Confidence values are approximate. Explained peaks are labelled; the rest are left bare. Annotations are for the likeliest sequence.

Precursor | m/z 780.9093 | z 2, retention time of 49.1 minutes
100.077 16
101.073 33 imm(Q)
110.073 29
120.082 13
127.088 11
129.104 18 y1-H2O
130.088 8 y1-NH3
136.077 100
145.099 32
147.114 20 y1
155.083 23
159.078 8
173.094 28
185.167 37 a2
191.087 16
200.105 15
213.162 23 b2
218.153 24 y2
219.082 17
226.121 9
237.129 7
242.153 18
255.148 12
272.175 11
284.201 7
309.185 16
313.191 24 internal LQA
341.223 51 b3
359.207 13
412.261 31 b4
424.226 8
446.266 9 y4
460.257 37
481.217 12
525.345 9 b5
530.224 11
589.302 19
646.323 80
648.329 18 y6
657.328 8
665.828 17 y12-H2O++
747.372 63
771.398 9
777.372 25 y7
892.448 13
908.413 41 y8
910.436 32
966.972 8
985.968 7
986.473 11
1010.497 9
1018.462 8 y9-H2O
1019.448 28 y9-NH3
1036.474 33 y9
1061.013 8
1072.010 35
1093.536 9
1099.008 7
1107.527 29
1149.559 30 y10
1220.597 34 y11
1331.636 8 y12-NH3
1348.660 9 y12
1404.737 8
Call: VLQALQMESDDLAK
Est. probability: 99%
Formula: C66H113N17O24S | Theoretical neutral mass: 1559.7865 Da | Matched intensity: 40% | Cleavages seen: 10 of 13 | Protein match: Chromosome partition protein Smc (smc, A0AB35FXT8) | Residues: 747-760 | Measured neutral mass: 1559.804 Da
Likely interfering peptide: ATADSPIHVVAENVHWEDNGAYTGETSPR, 4+, precursor 781.63. Ions: b2 173.09, y2 272.18, y3 359.21, y4 460.26, y5 589.30, y6 646.32, y7 747.37, y8 910.44, b14 1404.74

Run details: Peptides were generated by digestion with trypsin. For these measurements the instrument was Q Exactive HF-X and fragmentation was done by HCD.